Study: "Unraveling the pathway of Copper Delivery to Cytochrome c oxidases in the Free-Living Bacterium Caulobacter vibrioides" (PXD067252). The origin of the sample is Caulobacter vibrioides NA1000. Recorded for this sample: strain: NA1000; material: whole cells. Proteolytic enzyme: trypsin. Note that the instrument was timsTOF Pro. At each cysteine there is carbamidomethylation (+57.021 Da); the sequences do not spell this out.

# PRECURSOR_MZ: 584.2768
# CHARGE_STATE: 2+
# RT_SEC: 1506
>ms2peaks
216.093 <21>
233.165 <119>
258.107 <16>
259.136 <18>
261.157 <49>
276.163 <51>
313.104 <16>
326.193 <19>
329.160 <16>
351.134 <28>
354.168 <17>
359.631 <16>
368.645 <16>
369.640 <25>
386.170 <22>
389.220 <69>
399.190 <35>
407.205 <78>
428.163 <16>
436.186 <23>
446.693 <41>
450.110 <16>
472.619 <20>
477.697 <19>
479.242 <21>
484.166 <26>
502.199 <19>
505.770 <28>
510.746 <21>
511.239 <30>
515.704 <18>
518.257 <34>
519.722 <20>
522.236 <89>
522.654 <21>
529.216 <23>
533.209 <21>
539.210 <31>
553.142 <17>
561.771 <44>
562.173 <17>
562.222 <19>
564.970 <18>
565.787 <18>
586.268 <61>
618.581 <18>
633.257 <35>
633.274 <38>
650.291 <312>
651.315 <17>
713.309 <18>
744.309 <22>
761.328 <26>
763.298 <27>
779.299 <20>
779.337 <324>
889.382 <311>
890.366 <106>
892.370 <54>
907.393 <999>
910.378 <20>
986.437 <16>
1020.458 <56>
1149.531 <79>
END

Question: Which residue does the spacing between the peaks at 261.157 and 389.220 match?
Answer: gap=128.063; residue=glutamine (Q); residue mass=128.059

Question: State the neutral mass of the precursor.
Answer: Neutral mass: 1166.539 Da; formula: (m/z − 1.00728) × 2.

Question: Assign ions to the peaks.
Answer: 276.16 = y2 +TR; 407.21 = y3 +M; 522.24 = y4 +D; 650.29 = y5 +Q; 779.34 = y6 +E; 907.39 = y7 +Q; 1020.46 = y8 +L; 510.75 = y8^2; 261.16 = b2 +FL; 389.22 = b3 +Q; 518.26 = b4 +E; 892.37 = b7 +QDM; 259.14 = y2-17; 633.27 = y5-17; 761.33 = y6-18; 889.38 = y7-18; 890.37 = y7-17; 744.31 = b6-17; 233.17 = a2; 258.11 = internal QE

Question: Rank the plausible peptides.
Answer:
#1 FLQEQDMTR | 0.99